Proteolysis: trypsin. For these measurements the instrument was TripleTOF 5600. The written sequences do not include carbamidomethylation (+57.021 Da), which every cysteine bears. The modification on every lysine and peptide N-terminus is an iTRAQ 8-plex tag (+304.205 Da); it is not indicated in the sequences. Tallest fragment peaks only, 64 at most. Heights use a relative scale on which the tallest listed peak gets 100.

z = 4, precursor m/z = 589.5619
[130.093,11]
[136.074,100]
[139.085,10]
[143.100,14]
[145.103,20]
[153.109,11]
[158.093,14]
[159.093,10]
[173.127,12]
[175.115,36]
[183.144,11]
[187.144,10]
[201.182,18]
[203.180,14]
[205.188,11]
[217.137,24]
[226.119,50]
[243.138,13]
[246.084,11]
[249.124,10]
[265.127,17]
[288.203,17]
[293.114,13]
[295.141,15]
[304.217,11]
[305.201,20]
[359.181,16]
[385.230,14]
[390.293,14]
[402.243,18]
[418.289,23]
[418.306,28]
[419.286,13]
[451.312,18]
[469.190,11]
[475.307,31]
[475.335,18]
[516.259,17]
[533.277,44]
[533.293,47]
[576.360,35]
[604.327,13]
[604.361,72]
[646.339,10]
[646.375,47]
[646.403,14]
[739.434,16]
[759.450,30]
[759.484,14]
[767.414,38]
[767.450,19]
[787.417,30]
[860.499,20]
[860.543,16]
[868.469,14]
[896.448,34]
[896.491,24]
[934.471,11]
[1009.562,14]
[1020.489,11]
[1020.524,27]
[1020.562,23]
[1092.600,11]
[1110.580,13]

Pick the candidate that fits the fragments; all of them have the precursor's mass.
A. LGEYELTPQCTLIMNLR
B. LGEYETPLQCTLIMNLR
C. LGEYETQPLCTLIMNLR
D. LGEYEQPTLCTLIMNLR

A: LGEYELTPQCTLIMNLR.

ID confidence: high, 99%
Peak assignments: y1 +R at 175.12 | y2 +L at 288.20 | y3 +N at 402.24 | y4 +M at 533.29 | y5 +I at 646.38 | y6 +L at 759.45 | y7 +T at 860.50 | y8 +C at 1020.52 | b1 +L at 418.29 | b2 +G at 475.31 | b3 +E at 604.36 | b4 +Y at 767.41 | b5 +E at 896.45 | b6 +L at 1009.56 | b7 +T at 1110.58 | y1-NH3 at 158.09 | y4-NH3 at 516.26 | b7-H2O at 1092.60 | a1 at 390.29 | a3 at 576.36 | a5 at 868.47 | imm Y at 136.07